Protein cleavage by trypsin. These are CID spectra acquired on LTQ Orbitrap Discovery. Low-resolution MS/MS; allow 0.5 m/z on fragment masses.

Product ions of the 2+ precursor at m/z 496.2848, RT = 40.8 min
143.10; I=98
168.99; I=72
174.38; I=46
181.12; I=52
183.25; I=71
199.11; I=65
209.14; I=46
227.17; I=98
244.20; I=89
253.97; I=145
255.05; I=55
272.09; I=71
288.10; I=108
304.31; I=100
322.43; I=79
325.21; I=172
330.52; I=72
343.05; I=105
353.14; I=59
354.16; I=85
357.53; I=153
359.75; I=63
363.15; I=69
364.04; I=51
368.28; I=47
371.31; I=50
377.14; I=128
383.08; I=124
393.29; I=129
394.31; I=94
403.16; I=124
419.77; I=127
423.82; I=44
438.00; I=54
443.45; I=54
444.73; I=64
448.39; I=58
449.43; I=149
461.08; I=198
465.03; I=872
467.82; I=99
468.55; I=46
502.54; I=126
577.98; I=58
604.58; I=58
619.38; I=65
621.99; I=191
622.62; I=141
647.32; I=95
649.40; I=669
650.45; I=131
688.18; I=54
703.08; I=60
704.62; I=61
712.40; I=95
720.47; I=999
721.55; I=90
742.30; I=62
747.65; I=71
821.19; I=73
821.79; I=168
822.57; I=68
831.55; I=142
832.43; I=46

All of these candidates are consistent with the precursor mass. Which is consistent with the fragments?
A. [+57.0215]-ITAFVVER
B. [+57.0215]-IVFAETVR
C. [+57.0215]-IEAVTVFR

Choice A ([+57.0215]-ITAFVVER). b and y ions matched in the spectrum: 10 for A, 2 for B and 3 for C.

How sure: good
Assigned peaks: a1 (143.10), a2 (244.20), b2 (272.09), y2 (304.31), b3-H2O or y5^2 (325.21), b3 (343.05), y3 (403.16), y4 (502.54), y5 (649.40), y5 13C (650.45), y6 (720.47), y6 13C (721.55)